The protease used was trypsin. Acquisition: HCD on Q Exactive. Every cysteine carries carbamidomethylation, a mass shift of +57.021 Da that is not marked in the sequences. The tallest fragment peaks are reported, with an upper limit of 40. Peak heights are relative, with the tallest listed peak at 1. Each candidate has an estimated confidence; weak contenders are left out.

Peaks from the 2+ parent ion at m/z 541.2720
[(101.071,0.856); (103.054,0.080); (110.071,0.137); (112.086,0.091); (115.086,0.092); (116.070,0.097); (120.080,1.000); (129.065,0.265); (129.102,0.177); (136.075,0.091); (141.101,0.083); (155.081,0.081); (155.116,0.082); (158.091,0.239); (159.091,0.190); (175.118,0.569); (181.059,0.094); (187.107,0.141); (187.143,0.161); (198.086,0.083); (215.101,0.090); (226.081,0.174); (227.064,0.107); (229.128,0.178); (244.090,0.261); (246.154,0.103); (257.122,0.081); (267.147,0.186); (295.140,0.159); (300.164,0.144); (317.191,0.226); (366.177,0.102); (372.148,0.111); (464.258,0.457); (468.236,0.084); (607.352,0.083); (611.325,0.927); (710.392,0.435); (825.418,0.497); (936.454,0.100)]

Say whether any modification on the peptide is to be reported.
No, nothing to report.

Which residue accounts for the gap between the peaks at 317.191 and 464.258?
It works out to 147.067, which fits phenylalanine (F) (residue mass 147.068).

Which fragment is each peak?
120.080: imm. F | 611.325: y(5) | 101.071: a(2) | 175.118: y(1) | 825.418: y(7) | 464.258: y(4) | 710.392: y(6) | 129.065: b(2) | 244.090: int QD | 158.091: y(1)-NH3 | 317.191: y(3) | 267.147: int FF-CO | 229.128: a(3) | 295.140: int FF | 300.164: y(3)-NH3 | 187.107: int DV-CO | 372.148: b(4) | 246.154: y(2) | 366.177: int FFA | 936.454: y(8)-NH3 | 112.086: imm. R-NH3 | 215.101: int DV | 468.236: y(8)-H2O²⁺ | 257.122: b(3)

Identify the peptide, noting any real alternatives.
GAQDVFFAAR
Match confidence: 0.99

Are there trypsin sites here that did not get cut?
No.

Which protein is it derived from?
DUF349 domain-containing protein (SCO1511, Q8CK26), residues 252 to 261.